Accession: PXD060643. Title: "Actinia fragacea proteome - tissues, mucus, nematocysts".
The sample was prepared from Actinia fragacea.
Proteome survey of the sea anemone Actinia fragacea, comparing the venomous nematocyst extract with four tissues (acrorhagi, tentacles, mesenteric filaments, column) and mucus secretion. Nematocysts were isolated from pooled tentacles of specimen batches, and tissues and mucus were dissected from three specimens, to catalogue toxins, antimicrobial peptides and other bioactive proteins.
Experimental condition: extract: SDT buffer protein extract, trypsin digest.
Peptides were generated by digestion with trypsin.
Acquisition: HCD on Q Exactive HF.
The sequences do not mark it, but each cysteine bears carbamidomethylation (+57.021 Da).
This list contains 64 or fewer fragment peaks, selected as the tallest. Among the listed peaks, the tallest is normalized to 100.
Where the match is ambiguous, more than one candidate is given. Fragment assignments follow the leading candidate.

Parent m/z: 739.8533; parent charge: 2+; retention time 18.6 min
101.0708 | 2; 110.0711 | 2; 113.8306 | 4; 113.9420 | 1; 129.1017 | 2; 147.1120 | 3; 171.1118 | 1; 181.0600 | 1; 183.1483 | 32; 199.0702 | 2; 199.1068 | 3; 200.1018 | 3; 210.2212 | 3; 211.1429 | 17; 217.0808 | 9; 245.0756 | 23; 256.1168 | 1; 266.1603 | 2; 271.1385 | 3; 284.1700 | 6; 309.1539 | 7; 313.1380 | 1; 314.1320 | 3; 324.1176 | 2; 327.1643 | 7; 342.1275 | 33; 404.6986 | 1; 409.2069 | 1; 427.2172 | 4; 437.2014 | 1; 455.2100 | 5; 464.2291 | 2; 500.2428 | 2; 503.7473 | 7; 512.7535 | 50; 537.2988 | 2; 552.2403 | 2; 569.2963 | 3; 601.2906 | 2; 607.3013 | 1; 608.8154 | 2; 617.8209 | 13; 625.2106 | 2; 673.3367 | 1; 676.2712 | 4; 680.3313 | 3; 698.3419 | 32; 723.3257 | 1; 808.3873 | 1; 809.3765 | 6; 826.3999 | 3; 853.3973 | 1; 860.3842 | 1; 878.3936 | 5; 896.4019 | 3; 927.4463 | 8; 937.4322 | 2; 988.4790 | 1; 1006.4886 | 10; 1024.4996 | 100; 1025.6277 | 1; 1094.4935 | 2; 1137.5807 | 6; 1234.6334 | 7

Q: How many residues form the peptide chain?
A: The peptide is 13 residues long.

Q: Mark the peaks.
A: {"y(1)": 147.1120, "y(2)": 284.1700, "y(4)": 500.2428, "y(5)": 601.2906, "y(6)": 698.3419, "y(7)": 826.3999, "y(8)": 927.4463, "y(8)(2+)": 464.2291, "y(9)": 1024.4996, "y(9)(2+)": 512.7535, "y(10)": 1137.5807, "y(10)(2+)": 569.2963, "y(11)": 1234.6334, "y(11)(2+)": 617.8209, "b(2)": 245.0756, "b(3)": 342.1275, "b(4)": 455.2100, "y(1)-18": 129.1017, "y(2)-18": 266.1603, "y(6)-18": 680.3313, "y(7)-18": 808.3873, "y(7)-17": 809.3765, "y(7)-18(2+)": 404.6986, "y(9)-18": 1006.4886, "y(9)-18(2+)": 503.7473, "y(11)-18(2+)": 608.8154, "y(12)-18(2+)": 673.3367, "b(3)-18": 324.1176, "b(4)-18": 437.2014, "a(2)": 217.0808, "a(3)": 314.1320, "a(4)": 427.2172, "internal-PT-28": 171.1118, "internal-PL-28": 183.1483, "internal-PT": 199.1068, "internal-PL": 211.1429, "internal-PTQ-18": 309.1539, "internal-PTQ": 327.1643, "internal-PLPTQ": 537.2988, "internal-PTSEH": 552.2403, "Imm-Q": 101.0708, "Imm-H": 110.0711}

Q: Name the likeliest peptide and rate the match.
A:
1) DEPLPTQPTSEHK (90%)

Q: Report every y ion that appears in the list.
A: y1, y2, y4, y5, y6, y7, y8, y9, y10 and y11.

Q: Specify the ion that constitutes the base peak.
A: m/z 1024.4996 corresponds to y(9), i.e. the last 9 residues (PTQPTSEHK), charge 1+.

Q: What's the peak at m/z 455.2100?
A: Ion b(4) is the peak at m/z 455.2100: the first 4 residues (DEPL), charge 1+.

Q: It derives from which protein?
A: 40S ribosomal protein S3 (LOC116301252, A0A6P8IHX1, Actinia tenebrosa), residues 215 to 227.